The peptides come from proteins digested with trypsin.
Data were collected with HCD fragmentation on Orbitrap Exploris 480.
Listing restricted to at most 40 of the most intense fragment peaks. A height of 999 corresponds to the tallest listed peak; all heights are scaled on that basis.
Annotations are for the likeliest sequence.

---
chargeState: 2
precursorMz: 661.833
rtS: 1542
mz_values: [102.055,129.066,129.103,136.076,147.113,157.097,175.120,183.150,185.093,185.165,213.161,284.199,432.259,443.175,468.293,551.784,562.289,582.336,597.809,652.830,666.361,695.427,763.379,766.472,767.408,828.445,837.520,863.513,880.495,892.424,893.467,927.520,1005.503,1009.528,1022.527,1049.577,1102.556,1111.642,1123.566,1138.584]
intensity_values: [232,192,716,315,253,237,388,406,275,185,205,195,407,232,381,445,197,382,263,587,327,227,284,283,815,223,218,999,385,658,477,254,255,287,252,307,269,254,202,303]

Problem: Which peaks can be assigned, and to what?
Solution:
| m/z | ion |
|---|---|
| 102.055 | E immonium |
| 136.076 | Y immonium |
| 157.097 | a2 |
| 175.120 | y1 |
| 185.093 | b2 |
| 443.175 | b4 |
| 652.830 | precursor-H2O^2 |
| 666.361 | y5 |
| 767.408 | y6 |
| 880.495 | y7 |
| 1009.528 | y8 |
| 1138.584 | y9 |

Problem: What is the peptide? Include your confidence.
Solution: SPEEITSYIQR
Match confidence: 99%

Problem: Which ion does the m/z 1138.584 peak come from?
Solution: The signal at m/z 1138.584 is annotated y9: the last 9 residues (EEITSYIQR), charge 1+.

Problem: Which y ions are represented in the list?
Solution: y1, y5, y6, y7, y8 and y9.